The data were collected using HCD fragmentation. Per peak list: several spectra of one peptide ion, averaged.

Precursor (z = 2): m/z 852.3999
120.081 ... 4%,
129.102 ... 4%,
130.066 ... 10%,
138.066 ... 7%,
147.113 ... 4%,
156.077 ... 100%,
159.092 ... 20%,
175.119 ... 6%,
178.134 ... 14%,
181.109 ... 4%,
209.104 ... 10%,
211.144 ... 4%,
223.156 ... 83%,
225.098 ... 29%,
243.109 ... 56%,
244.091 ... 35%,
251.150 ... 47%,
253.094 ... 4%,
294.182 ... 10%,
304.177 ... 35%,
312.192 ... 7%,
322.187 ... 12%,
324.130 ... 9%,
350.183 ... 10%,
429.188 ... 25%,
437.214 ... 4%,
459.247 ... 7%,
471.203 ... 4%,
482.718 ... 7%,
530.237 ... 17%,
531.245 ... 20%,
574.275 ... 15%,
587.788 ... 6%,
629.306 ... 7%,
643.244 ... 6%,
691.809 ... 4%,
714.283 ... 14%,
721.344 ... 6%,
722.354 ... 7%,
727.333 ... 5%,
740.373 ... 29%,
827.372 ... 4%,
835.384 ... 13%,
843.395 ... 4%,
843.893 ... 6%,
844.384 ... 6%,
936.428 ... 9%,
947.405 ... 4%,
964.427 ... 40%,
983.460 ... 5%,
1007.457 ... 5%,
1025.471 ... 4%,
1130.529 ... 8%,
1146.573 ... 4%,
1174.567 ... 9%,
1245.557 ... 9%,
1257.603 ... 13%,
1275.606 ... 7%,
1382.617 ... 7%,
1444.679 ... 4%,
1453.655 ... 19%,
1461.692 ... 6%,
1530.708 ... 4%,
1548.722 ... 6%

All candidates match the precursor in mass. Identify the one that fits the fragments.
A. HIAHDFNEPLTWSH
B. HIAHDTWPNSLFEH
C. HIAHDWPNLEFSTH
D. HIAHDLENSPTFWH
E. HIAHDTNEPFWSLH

Option: A; peptide: HIAHDFNEPLTWSH. In terms of matched b and y ions, the counts are 26 for A, 13 for B, 12 for C, 12 for D and 12 for E.

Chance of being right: 0.99
Fragment annotation: 120.08 Imm-F; 138.07 y1-H2O; 156.08 y1; 159.09 Imm-W; 181.11 int AH-CO; 209.10 int AH; 211.14 int PL; 223.16 a2; 225.10 y2-H2O; 243.11 y2; 244.09 int NE; 251.15 b2; 253.09 int HD; 294.18 int PLT-H2O; 304.18 b3-H2O; 312.19 int PLT; 322.19 b3; 324.13 int AHD; 429.19 y3; 437.21 int IAHD; 459.25 b4; 471.20 int AHDF; 482.72 b8^2; 530.24 y4; 531.25 b9^2; 574.28 b5; 587.79 b10^2; 629.31 b11-H2O^2; 691.81 y11^2; 721.34 b6; 727.33 y12^2; 740.37 y6; 835.38 b7; 843.40 p-H2O^2; 843.89 p-NH3^2; 844.38 p-NH3^2 isotope; 936.43 a8; 947.41 b8-NH3; 964.43 b8; 983.46 y8; 1130.53 y9; 1146.57 a10; 1174.57 b10; 1245.56 y10; 1257.60 b11-H2O; 1275.61 b11; 1382.62 y11; 1444.68 b12-NH3; 1453.66 y12; 1461.69 b12; 1530.71 b13-H2O; 1548.72 b13